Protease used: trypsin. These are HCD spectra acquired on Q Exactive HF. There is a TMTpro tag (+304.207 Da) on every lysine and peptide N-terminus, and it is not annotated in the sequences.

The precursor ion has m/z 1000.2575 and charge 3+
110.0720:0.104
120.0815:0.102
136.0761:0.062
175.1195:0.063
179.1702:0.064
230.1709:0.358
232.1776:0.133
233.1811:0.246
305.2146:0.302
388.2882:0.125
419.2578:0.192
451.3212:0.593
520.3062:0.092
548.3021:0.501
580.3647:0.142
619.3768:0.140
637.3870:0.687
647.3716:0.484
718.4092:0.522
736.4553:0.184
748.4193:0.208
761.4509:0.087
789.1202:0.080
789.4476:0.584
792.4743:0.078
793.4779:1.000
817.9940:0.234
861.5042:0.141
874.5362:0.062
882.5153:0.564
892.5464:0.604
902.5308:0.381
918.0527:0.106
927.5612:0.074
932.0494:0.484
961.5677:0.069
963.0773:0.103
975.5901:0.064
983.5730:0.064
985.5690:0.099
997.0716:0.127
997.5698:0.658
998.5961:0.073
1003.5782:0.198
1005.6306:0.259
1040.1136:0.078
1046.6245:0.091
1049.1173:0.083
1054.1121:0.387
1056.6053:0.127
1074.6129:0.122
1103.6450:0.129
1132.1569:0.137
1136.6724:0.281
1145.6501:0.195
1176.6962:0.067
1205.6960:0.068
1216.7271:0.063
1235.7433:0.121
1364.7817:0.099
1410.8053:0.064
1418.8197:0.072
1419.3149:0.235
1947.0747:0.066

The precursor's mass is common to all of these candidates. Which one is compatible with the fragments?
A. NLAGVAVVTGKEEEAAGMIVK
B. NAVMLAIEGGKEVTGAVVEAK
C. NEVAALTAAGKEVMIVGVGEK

It is C, NEVAALTAAGKEVMIVGVGEK. b and y ion matches: 5 for A, 3 for B and 31 for C.

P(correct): 99%
Fragment ions: 451.32 is y1 | 580.36 is y2 | 637.39 is y3 | 736.46 is y4 | 793.48 is y5 | 892.55 is y6 | 1005.63 is y7 | 1136.67 is y8 | 1235.74 is y9 | 1364.78 is y10 | 927.56 is y12++ | 963.08 is y13++ | 998.60 is y14++ | 1049.12 is y15++ | 1176.70 is y18++ | 419.26 is b1 | 548.30 is b2 | 647.37 is b3 | 718.41 is b4 | 789.45 is b5 | 902.53 is b6 | 1003.58 is b7 | 1074.61 is b8 | 1145.65 is b9 | 817.99 is b11++ | 882.52 is b12++ | 932.05 is b13++ | 997.57 is b14++ | 1054.11 is b15++ | 1103.65 is b16++ | 1132.16 is b17++ | 874.54 is y6-H2O | 1040.11 is y15-H2O++ | 985.57 is b7-H2O | 1056.61 is b8-H2O | 520.31 is a2 | 619.38 is a3 | 761.45 is a5 | 975.59 is a7 | 1046.62 is a8 | 305.21 is tag ion